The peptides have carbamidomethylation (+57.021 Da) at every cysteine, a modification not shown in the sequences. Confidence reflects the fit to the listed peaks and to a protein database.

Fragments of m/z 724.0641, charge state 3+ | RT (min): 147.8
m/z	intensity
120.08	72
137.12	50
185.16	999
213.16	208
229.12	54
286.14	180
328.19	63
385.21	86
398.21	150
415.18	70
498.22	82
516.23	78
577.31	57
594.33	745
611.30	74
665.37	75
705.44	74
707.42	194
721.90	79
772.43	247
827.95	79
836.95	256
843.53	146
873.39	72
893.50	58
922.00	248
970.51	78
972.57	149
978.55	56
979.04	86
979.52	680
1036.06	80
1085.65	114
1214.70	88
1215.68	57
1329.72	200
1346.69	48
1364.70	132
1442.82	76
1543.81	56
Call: VIDGLETLDELEK(+8)LPVNEK(+8) - 99%
Modified residues: a heavy SILAC label on K13 and a heavy SILAC label on K19; Chemical formula: C83[13C]12H160N18[15N]4O34; Calculated monoisotopic mass: 2169.1751 Da; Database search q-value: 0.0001; Protein: Peptidyl-prolyl cis-trans isomerase-like 3 (PPIL3, Q9H2H8); Location: 121-139; Protein's organism: Homo sapiens; Measured neutral mass: 2169.170 Da; Residues whose order the peaks leave open: P15-V16, N17-K19
Peak annotations: y3 at 398.21, y5 at 594.33, y6 at 707.42, y7 at 843.53, y8 at 972.57, y9 at 1085.65, y10 at 1214.70, y11 at 1329.72, y11^2+ at 665.37, y12 at 1442.82, y12^2+ at 721.90, y13^2+ at 772.43, y14^2+ at 836.95, y15^2+ at 893.50, y16^2+ at 922.00, y17^2+ at 979.52, y18^2+ at 1036.06, b2 at 213.16, b3 at 328.19, b4 at 385.21, y1-H2O at 137.12, y5-NH3 at 577.31, y14-H2O^2+ at 827.95, y17-H2O^2+ at 970.51, a2 at 185.16, internal ID at 229.12, internal IDG at 286.14, internal DGLE at 415.18

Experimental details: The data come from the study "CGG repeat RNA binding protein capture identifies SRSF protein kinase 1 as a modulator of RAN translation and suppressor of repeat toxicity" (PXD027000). Origin (species): Homo sapiens. The sample: strain: HEK293T; material: cells; extract: FLAG pull-down of PP7-tagged RNA. Peptides were produced with trypsin as the protease. Acquisition details: instrument Orbitrap Fusion, fragmentation HCD.